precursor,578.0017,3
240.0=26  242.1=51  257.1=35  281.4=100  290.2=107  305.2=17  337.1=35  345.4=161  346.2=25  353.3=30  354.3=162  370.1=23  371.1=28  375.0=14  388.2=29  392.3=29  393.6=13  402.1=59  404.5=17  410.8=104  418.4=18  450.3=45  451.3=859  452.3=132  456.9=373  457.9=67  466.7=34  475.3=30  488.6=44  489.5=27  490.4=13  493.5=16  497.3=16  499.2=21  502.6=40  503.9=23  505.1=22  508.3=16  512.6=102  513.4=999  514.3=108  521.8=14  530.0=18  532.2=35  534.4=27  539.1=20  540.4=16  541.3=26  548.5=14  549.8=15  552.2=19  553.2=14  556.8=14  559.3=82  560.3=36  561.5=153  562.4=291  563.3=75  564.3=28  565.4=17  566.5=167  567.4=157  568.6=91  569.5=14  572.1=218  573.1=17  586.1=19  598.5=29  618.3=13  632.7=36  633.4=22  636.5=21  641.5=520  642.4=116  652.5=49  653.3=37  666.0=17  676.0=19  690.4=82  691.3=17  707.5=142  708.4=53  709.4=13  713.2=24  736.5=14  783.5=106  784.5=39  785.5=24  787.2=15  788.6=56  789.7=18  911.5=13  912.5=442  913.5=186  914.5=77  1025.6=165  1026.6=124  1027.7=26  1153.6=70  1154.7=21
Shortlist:
  (tmtpro)-LAYMELQQK(tmtpro) 0.99
Modified residues: a TMTpro tag on the N-terminus and a TMTpro tag on K9
Matched intensity: 67%
Cleavages seen: 6 of 8
Taxon: Homo sapiens
Precursor neutral mass: 1730.983 Da
Explained peaks: b6^2+ 513.4, y1 451.3, b8^2+ 641.5, b5 912.5, b5^2+ 456.9, y2-NH3 562.4, parent-H2O^3+ 572.1, b5 isotope 913.5, b6 1025.6, y3^2+ 354.3, y2-H2O 561.5, y3 707.5, y1 isotope 452.3, b6 isotope 1026.6, y2^2+ 290.2, b4 783.5, y4^2+ 410.8, y3-NH3 690.4, y2-NH3 isotope 563.3, b7 1153.6, y3 isotope 708.4, b3 652.5, b4 isotope 784.5, y5^2+ 475.3, b4^2+ 392.3, b7 isotope 1154.7, y3-NH3 isotope 691.3

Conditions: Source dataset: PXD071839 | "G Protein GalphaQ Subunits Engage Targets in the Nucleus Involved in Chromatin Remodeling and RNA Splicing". Taxon: Homo sapiens. Sample details: strain: HEK293A; material: cells; extract: streptavidin pulldown of biotinylated proteins; multiplexed conditions: Galphaq(Q209L)-TurboID, Galphaq(wild type)-TurboID, TurboID-CaaX control. The proteins had been digested by trypsin. Instrument: Orbitrap Fusion (fragmentation by CID). The fragment scans are low resolution (about ±0.5 m/z).